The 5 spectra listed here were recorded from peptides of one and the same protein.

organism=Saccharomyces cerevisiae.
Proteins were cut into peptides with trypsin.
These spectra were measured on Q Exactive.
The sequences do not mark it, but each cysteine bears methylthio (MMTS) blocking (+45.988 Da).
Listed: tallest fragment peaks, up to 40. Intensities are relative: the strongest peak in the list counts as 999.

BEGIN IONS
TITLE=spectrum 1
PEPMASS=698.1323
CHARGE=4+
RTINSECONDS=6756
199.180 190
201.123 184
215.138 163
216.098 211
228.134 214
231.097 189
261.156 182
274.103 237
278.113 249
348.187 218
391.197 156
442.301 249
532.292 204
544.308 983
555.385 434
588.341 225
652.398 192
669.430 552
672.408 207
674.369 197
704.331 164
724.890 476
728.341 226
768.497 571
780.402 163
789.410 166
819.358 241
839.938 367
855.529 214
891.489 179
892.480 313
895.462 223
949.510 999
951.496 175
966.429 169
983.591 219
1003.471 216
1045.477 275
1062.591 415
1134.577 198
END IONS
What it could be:
1. KLTVINVSQQTETGDLLGGYKPVNSK (confidence 0.99)
What each peak is: {"201.123": "int(TV)", "215.138": "int(LT)", "216.098": "int(SQ)", "228.134": "int(IN)", "231.097": "int(TE)", "274.103": "int(TGD)", "278.113": "int(GGY)", "348.187": "y3", "391.197": "int(LGGY)", "442.301": "b4", "544.308": "y5", "555.385": "b5", "588.341": "y11 2+", "652.398": "b6-NH3", "669.430": "b6", "672.408": "y6", "674.369": "y13 2+", "724.890": "y14 2+", "768.497": "b7", "780.402": "y15-H2O 2+", "789.410": "y15 2+", "839.938": "y16 2+", "855.529": "b8", "892.480": "y8", "895.462": "y17-NH3 2+", "949.510": "y9", "983.591": "b9", "1062.591": "y10"}

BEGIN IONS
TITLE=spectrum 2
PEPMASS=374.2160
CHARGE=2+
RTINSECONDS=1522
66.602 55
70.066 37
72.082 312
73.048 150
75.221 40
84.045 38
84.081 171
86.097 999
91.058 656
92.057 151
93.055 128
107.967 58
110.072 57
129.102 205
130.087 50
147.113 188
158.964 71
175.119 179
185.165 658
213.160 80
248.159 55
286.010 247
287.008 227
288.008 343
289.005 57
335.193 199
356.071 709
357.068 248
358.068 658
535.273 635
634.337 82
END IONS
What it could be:
1. LVAESTK (confidence 0.99)
What each peak is: {"72.082": "imm. V", "84.045": "imm. E-H2O", "84.081": "imm. K-NH3", "86.097": "imm. L/I", "129.102": "y1-H2O", "130.087": "y1-NH3", "147.113": "y1", "185.165": "a2", "213.160": "b2", "248.159": "y2", "335.193": "y3", "535.273": "y5", "634.337": "y6"}

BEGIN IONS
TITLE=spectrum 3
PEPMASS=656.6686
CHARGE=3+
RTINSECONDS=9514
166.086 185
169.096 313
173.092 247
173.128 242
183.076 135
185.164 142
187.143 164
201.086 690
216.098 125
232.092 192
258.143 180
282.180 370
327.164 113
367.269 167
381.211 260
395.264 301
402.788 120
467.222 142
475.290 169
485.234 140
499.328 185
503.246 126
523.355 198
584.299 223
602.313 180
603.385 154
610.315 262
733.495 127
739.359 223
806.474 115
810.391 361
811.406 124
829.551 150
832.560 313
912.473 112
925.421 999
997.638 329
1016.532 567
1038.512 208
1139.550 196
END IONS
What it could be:
1. SGSLSAVINTLDAETQSFK (confidence 0.99)
What each peak is: {"232.092": "b3", "258.143": "int(GSL)", "327.164": "b4-H2O", "381.211": "y3", "485.234": "b6-H2O", "503.246": "b6", "584.299": "b7-H2O", "602.313": "b7", "610.315": "y5", "739.359": "y6", "810.391": "y7", "912.473": "y17 2+", "925.421": "y8", "1038.512": "y9", "1139.550": "y10"}

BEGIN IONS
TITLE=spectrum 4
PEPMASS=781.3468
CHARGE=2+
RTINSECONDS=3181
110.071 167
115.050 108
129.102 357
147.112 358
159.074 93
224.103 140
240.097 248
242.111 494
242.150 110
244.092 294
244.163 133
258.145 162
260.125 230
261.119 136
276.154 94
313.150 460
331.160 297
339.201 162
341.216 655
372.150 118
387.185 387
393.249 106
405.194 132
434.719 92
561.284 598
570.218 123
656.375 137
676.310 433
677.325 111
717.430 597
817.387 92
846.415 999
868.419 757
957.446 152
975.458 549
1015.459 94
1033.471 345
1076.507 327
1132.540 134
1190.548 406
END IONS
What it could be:
1. GGEQNTEGLDGVEEK (confidence 0.90)
What each peak is: {"115.050": "b2", "129.102": "y1-H2O", "147.112": "y1", "244.092": "b3", "258.145": "y2-H2O", "276.154": "y2", "372.150": "b4", "387.185": "y3-H2O", "405.194": "y3", "561.284": "y5", "570.218": "b6-NH3", "676.310": "y6", "846.415": "y8", "957.446": "y9-H2O", "975.458": "y9", "1076.507": "y10", "1190.548": "y11"}

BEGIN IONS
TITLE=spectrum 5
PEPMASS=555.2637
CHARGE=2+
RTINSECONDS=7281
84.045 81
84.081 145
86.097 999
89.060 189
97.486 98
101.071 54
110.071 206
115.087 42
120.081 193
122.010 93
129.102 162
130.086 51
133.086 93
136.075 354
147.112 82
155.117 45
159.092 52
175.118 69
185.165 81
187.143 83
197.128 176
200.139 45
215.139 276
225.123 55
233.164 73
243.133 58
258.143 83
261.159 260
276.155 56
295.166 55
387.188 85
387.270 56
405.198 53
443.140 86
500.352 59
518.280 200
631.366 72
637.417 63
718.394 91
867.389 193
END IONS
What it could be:
1. ELCSLIEEK (confidence 0.99)
What each peak is: {"84.045": "imm. E-H2O", "84.081": "imm. K-NH3", "86.097": "imm. L/I", "129.102": "y1-H2O", "130.086": "y1-NH3", "147.112": "y1", "215.139": "a2", "225.123": "b2-H2O", "243.133": "b2", "258.143": "y2-H2O", "276.155": "y2", "387.188": "y3-H2O", "405.198": "y3", "518.280": "y4", "631.366": "y5", "718.394": "y6", "867.389": "y7"}

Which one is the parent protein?
Midasin (MDN1, Q12019).